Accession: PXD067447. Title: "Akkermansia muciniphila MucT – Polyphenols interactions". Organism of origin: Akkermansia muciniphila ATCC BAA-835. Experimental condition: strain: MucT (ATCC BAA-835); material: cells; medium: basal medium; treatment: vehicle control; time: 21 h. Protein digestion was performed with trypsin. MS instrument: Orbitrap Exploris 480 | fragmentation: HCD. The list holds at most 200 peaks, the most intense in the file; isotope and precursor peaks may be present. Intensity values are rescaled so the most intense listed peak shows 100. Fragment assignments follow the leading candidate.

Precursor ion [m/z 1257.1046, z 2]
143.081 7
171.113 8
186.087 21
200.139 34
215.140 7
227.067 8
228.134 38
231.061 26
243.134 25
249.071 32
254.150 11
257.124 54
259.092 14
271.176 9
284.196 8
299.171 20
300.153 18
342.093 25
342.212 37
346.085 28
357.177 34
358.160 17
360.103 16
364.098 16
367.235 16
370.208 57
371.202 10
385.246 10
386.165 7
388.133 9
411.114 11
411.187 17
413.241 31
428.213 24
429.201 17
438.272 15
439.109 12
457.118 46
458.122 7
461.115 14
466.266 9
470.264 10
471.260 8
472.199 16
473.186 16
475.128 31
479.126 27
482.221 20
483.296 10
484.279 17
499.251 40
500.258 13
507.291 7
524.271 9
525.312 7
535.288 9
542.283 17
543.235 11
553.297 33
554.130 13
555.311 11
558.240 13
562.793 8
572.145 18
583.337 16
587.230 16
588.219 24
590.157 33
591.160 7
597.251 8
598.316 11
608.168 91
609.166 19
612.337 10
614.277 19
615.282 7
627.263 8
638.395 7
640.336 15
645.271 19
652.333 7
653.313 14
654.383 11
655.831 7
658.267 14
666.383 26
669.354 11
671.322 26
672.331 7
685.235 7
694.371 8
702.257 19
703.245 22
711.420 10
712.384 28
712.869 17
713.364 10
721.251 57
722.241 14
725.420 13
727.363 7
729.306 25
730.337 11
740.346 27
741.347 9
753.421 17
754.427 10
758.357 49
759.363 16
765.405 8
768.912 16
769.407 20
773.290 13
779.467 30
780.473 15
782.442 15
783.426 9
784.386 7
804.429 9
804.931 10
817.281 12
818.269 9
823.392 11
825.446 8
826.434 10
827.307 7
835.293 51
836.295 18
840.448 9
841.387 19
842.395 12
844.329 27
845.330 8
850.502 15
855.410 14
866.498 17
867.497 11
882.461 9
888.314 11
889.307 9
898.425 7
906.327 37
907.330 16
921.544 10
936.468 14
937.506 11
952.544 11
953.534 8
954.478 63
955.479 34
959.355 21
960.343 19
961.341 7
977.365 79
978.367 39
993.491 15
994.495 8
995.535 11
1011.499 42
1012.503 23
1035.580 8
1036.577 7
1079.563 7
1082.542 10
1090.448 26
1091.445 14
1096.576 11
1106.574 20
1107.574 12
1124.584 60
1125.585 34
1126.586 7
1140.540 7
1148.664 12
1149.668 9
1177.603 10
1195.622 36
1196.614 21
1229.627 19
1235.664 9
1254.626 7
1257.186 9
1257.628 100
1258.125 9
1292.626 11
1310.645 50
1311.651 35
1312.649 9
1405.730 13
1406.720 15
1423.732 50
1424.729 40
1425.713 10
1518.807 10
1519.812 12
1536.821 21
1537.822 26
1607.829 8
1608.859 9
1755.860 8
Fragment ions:
int. AA	143.08
b2	171.11
int. AN	186.09
int. NI-28	200.14
int. LE-28	215.14
int. NI	228.13
y2-18	231.06
int. LE	243.13
y2	249.07
int. PVG	254.15
int. AAN	257.12
int. EE	259.09
b3	284.20
int. ANI	299.17
int. GLE	300.15
int. EDD-18	342.09
y3-18	346.09
int. NIE	357.18
int. IED	358.16
int. EDD	360.10
y3	364.10
int. PVGL	367.24
int. IAAN	370.21
a4	385.25
int. EEE	388.13
b4	413.24
int. ANIE	428.21
int. GLEE	429.20
int. PVGLA	438.27
y4-18	461.12
int. IEDD	473.19
int. EDDD	475.13
y4	479.13
b5-18	524.27
b5	542.28
int. PVGLAD	553.30
y5-18	590.16
y5-18 isotope	591.16
y5	608.17
y5 isotope	609.17
b6-18	653.31
b6	671.32
b6 isotope	672.33
y6-18	703.25
y6	721.25
b7-18	740.35
b7-18 isotope	741.35
b7	758.36
b7 isotope	759.36
y7-18	817.28
y7-17	818.27
y7	835.29
y7 isotope	836.30
b8	855.41
y8-18	888.31
y8	906.33
y8 isotope	907.33
b9-18	936.47
b9	954.48
b9 isotope	955.48
y9-18	959.36
y9-17	960.34
y9-17 isotope	961.34
y9	977.37
y9 isotope	978.37
b10-18	993.49
b10-18 isotope	994.50
b10	1011.50
b10 isotope	1012.50
y10	1090.45
y10 isotope	1091.45
b11-18	1106.57
b11-18 isotope	1107.57
b11	1124.58
b11 isotope	1125.59
b11 2nd isotope	1126.59
b12-18	1177.60
b12	1195.62
b13-18	1292.63
b13	1310.65
b13 isotope	1311.65
b13 2nd isotope	1312.65
b14-18	1405.73
b14	1423.73
b14 isotope	1424.73
b15-18	1518.81
b15-18 isotope	1519.81
b15	1536.82
b15 isotope	1537.82
Proposed sequence: LGLEEESPVGLADLIAANIEDDDD (0.90)
Precursor mass error: +9.6 ppm
Cleavages seen: 21 of 23
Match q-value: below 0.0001
Organism: Akkermansia muciniphila
Precursor neutral mass: 2512.195 Da
Order not fixed by the main ion series: L1-G2